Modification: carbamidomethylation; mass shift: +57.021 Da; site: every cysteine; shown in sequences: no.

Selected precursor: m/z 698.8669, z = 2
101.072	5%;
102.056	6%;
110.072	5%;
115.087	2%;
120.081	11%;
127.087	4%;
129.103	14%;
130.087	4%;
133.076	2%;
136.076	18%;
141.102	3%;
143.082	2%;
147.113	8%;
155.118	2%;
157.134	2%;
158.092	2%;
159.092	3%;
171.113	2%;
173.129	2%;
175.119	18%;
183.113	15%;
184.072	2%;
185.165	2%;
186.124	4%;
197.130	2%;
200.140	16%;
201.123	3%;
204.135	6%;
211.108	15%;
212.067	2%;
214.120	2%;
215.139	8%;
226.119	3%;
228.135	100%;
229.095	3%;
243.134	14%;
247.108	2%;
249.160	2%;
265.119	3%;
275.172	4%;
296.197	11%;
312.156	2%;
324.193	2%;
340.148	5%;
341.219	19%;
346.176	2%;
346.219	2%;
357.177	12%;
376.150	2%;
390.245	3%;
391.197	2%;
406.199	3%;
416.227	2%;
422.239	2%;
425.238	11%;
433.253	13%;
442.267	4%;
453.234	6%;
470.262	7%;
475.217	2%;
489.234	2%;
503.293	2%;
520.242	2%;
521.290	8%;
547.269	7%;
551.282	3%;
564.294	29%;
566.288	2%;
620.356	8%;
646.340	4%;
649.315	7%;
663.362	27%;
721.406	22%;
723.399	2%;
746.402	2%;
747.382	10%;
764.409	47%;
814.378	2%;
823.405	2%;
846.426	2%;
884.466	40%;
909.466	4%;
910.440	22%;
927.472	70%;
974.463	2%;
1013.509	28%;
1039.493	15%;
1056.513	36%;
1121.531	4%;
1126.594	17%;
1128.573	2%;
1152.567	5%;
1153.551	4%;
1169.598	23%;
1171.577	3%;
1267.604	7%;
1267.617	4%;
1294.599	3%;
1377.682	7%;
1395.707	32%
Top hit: LNLEYTVMSK[Carbamyl]R
Conf.: 90%
Alternative assignments: none
Modifications: carbamylation on K10; Molecular formula: C60H101N17O19S; Monoisotopic mass: 1395.7180 Da; Error: +0.9 ppm; Intensity explained: 63%; Bond coverage: 9 of 10; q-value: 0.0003; Precursor neutral mass: 1395.719 Da; Residues whose order the peaks leave open: L1-N2
Fragment matches: imm E = 102.056, imm Y = 136.076, y1-NH3 = 158.092, int. TV-CO = 173.129, y1 = 175.119, int. TV-H2O = 183.113, a2 = 200.140, int. TV = 201.123, b2-NH3 = 211.108, int. LE-CO = 215.139, b2 = 228.135, int. LE = 243.134, int. YT-H2O = 247.108, int. YT = 265.119, b3-NH3 = 324.193, b3 = 341.219, y2 = 346.219, int. NLE = 357.177, int. LEY = 406.199, y3-NH3 = 416.227, y3 = 433.253, a4 = 442.267, b4-NH3 = 453.234, b4 = 470.262, int. NLEY = 520.242, y4-NH3 = 547.269, y4 = 564.294, y5-NH3 = 646.340, y5 = 663.362, y6-H2O = 746.402, y6-NH3 = 747.382, y6 = 764.409, y7-H2O = 909.466, y7-NH3 = 910.440, y7 = 927.472, y8-NH3 = 1039.493, y8 = 1056.513, y9-NH3 = 1152.567, y9 = 1169.598

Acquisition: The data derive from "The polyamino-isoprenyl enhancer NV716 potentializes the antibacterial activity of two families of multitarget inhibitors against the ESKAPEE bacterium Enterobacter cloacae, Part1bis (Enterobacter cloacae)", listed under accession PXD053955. The specimen is from Enterobacter cloacae. The sample: strain: ATCC 23355; material: cell lysate; extract: streptavidin enrichment of click-labelled proteins. Digestion: trypsin. The mass spectrometer was Q Exactive Plus. Note that fragments of known charge are reported as if singly charged.